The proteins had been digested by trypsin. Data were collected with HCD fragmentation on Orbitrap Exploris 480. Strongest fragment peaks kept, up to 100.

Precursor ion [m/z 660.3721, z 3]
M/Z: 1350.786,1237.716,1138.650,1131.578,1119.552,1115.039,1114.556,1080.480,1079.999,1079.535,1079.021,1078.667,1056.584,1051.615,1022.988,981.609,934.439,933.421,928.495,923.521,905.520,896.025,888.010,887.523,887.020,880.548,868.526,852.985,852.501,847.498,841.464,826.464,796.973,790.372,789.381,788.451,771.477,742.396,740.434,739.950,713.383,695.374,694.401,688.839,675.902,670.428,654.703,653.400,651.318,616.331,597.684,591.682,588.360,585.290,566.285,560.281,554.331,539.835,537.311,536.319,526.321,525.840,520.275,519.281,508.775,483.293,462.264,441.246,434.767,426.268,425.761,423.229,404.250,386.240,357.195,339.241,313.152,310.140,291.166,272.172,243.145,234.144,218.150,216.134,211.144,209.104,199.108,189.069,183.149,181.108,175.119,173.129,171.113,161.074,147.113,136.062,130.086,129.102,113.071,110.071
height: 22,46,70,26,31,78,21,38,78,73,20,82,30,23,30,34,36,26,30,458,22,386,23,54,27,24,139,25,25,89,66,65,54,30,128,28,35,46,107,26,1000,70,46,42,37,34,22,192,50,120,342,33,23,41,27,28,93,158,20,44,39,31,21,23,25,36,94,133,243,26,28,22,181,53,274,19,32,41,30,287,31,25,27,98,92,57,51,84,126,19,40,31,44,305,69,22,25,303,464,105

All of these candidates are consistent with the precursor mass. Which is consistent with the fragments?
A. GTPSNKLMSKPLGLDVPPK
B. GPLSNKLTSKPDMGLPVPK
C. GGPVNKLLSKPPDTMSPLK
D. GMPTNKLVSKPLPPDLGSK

Candidate D: GMPTNKLVSKPLPPDLGSK.

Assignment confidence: confident, 99%
Labelled peaks:
129.102 → y1-H2O
130.086 → y1-NH3
147.113 → y1
161.074 → a2
171.113 → internal LG
183.149 → internal PL-CO
189.069 → b2
199.108 → internal PT
211.144 → internal PL
216.134 → y2-H2O
234.144 → y2
243.145 → internal NK
291.166 → y3
310.140 → internal PPD
313.152 → internal PTN
339.241 → internal KPL
357.195 → y7++
386.240 → y4-H2O
404.250 → y4
426.268 → internal SKPL
441.246 → internal PTNK
462.264 → y9++
519.281 → y5
520.275 → internal PLPPD
554.331 → internal PTNKL
597.684 → y17+++
616.331 → y6
653.400 → internal PTNKLV
654.703 → parent-NH3+++
675.902 → y13++
695.374 → y7-H2O
713.383 → y7
739.950 → y14++
742.396 → b7
788.451 → y15-NH3++
796.973 → y15++
826.464 → y8
841.464 → b8
847.498 → y16++
887.020 → y17-H2O++
887.523 → y17-H2O++ M+1
896.025 → y17++
905.520 → y9-H2O
923.521 → y9
928.495 → b9
1051.615 → y10
1056.584 → b10
1138.650 → y11
1237.716 → y12
1350.786 → y13